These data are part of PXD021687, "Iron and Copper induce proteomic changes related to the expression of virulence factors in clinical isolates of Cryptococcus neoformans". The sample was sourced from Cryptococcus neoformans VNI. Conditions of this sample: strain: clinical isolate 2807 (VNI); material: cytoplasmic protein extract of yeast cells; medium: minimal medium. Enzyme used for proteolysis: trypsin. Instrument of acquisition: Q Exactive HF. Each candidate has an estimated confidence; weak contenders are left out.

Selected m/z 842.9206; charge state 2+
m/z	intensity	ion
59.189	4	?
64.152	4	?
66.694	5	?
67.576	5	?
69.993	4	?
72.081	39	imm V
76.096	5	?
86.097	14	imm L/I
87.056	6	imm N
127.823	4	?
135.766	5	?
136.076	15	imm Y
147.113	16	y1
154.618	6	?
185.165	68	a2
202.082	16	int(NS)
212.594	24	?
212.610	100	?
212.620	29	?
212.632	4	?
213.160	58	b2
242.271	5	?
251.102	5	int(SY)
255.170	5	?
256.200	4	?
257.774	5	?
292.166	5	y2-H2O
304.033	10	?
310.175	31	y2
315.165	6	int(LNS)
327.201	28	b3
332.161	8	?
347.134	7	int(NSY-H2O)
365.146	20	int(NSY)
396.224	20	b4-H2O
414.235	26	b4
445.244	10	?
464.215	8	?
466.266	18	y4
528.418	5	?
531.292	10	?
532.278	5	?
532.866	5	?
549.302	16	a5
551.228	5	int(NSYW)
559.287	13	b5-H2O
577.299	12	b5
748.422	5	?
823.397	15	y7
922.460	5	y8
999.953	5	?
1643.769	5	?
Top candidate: VLNSYWVNQDGVYK
Certainty: 99%
Chemical formula: C78H113N19O23
Monoisotopic mass: 1683.8257 Da
Error: +0.6 ppm
Matched intensity: 61%
Backbone bonds with an ion: 9 of 13
Taxon: Cryptococcus neoformans